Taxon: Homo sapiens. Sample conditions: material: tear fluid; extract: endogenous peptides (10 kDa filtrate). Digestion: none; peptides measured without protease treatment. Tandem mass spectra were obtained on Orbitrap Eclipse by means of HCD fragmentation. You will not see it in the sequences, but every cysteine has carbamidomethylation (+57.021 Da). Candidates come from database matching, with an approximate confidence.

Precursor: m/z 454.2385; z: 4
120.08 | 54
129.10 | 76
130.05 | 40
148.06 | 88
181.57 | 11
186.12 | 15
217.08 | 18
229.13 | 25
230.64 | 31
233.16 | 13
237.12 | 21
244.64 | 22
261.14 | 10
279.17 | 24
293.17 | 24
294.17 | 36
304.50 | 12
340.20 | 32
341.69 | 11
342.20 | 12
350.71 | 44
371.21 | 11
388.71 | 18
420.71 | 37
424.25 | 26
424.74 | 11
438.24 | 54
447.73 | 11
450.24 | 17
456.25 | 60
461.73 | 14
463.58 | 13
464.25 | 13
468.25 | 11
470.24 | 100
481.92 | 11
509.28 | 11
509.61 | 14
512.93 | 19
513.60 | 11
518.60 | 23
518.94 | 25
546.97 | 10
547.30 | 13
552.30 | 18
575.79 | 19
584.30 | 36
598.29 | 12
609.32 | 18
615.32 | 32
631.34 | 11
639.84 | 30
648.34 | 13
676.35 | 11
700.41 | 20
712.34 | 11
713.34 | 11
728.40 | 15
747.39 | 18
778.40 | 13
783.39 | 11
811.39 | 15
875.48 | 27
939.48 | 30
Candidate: KAGKGM(ox)HGGVPGGKQFIE (prob. 90%)
Mods: oxidation on M6
Theoretical neutral mass: 1812.9305 Da
Mass error: -3.1 ppm
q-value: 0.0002
Protein match: Extracellular glycoprotein lacritin (LACRT, Q9GZZ8)
Organism: Homo sapiens
Measured neutral mass: 1812.925 Da
Order taken from the database: K1-G8, Q15-F16
Peaks accounted for: 120.08 -> b3-H2O++, 130.05 -> y1-H2O+, 148.06 -> y1+, 261.14 -> y2+, 340.20 -> int PGGK, 371.21 -> int GGKQ, 420.71 -> b9++, 438.24 -> y8++, 461.73 -> b10-NH3++, 468.25 -> int PGGKQ, 470.24 -> b10++, 518.60 -> b16+++, 518.94 -> b16+++ isotope, 575.79 -> b13++, 615.32 -> int PGGKQF, 631.34 -> b14-NH3++, 639.84 -> b14++, 778.40 -> y7+, 783.39 -> b8+, 875.48 -> y8+, 939.48 -> b10+